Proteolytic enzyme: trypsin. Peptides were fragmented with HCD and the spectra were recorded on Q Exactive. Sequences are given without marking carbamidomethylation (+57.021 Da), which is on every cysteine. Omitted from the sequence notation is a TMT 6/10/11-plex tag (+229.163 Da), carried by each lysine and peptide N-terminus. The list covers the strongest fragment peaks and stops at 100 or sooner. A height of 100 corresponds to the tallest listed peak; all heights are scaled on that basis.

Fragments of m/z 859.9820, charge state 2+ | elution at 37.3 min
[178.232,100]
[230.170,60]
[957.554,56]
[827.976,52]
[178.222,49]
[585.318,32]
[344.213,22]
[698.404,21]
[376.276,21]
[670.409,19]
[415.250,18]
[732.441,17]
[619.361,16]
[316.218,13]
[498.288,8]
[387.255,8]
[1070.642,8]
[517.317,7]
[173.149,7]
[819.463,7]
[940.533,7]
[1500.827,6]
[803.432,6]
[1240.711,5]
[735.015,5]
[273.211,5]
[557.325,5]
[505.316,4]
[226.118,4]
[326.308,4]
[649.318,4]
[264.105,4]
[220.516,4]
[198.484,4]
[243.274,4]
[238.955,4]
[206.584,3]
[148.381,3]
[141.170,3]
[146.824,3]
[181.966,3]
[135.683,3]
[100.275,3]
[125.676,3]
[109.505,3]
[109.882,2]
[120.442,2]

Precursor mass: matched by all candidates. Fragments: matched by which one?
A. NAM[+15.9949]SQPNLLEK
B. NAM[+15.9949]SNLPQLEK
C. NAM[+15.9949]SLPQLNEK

Best fit: C
Tally of matched b and y ions: 6 for A, 6 for B and 9 for C.

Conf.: 0.99
Assignments: {"230.170": "cleaved tag", "316.218": "a1+", "344.213": "b1+", "376.276": "y1+", "387.255": "a2+", "415.250": "b2+", "498.288": "b3-CH4SO+", "505.316": "y2+", "585.318": "b4-CH4SO+", "619.361": "y3+", "649.318": "b4+", "698.404": "b5-CH4SO+", "732.441": "y4+", "827.976": "prec-CH4SO++", "940.533": "y6-NH3+", "957.554": "y6+", "1070.642": "y7+", "1240.711": "y9-CH4SO+"}